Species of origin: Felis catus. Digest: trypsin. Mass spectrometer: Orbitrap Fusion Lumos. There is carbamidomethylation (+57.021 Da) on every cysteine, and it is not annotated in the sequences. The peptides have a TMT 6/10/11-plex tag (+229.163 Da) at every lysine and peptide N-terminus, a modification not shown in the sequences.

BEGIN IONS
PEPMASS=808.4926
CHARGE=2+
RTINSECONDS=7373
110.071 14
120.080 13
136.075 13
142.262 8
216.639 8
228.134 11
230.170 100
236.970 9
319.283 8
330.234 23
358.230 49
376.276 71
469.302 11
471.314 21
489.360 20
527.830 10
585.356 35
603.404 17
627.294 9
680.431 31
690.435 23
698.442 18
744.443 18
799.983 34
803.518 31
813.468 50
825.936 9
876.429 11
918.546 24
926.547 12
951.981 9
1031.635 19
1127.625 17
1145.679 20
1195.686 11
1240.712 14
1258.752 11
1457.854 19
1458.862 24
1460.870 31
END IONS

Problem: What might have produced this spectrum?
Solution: QLNIDISNIK
ID confidence: 0.99

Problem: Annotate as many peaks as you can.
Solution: {"228.134": "internal-LN", "230.170": "cleaved tag", "330.234": "a1", "358.230": "b1", "376.276": "y1", "471.314": "b2", "489.360": "y2", "585.356": "b3", "603.404": "y3", "680.431": "b4-H2O", "690.435": "y4", "698.442": "b4", "799.983": "precursor-NH3²⁺", "803.518": "y5", "813.468": "b5", "918.546": "y6", "926.547": "b6", "1031.635": "y7", "1127.625": "b8", "1145.679": "y8", "1240.712": "b9", "1258.752": "y9"}

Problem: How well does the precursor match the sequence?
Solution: Error in ppm: -0.3 (calculated m/z 808.4928).